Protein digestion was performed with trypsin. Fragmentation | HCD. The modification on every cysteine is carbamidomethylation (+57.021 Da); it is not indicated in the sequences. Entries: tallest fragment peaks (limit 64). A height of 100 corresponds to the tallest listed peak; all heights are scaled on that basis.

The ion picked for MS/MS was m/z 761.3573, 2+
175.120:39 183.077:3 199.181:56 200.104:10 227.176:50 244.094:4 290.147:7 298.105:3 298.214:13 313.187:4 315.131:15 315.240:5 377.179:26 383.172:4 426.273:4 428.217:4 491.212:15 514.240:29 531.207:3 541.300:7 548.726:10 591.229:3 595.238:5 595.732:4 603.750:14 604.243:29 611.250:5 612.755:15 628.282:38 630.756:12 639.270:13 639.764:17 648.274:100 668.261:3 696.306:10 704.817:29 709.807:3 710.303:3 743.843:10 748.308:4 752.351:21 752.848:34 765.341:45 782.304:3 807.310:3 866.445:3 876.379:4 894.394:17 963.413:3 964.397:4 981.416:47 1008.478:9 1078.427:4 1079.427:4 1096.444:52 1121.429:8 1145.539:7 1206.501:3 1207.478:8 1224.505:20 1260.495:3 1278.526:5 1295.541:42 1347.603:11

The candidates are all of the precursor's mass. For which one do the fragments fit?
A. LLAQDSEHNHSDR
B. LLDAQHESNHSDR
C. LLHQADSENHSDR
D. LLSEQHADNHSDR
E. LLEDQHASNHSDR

Option: A; peptide: LLAQDSEHNHSDR. Matching the b and y ions to the spectrum gives 23 for A, 15 for B, 12 for C, 12 for D and 12 for E.

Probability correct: 0.99
What each peak is: 175.120 -> y_1; 290.147 -> y_2; 377.179 -> y_3; 514.240 -> y_4; 628.282 -> y_5; 765.341 -> y_6; 383.172 -> y_6^2; 981.416 -> y_8; 491.212 -> y_8^2; 1096.444 -> y_9; 548.726 -> y_9^2; 1224.505 -> y_10; 612.755 -> y_10^2; 1295.541 -> y_11; 648.274 -> y_11^2; 704.817 -> y_12^2; 227.176 -> b_2; 298.214 -> b_3; 426.273 -> b_4; 541.300 -> b_5; 1008.478 -> b_9; 1145.539 -> b_10; 1347.603 -> b_12; 611.250 -> y_5-NH3; 748.308 -> y_6-NH3; 876.379 -> y_7-H2O; 963.413 -> y_8-H2O; 964.397 -> y_8-NH3; 1078.427 -> y_9-H2O; 1079.427 -> y_9-NH3; 1206.501 -> y_10-H2O; 1207.478 -> y_10-NH3; 603.750 -> y_10-H2O^2; 604.243 -> y_10-NH3^2; 639.270 -> y_11-H2O^2; 639.764 -> y_11-NH3^2; 696.306 -> y_12-NH3^2; 199.181 -> a_2; 752.351 -> precursor-H2O^2; 752.848 -> precursor-NH3^2; 200.104 -> int. AQ; 244.094 -> int. QD; 313.187 -> int. LAQ; 315.131 -> int. AQD; 428.217 -> int. LAQD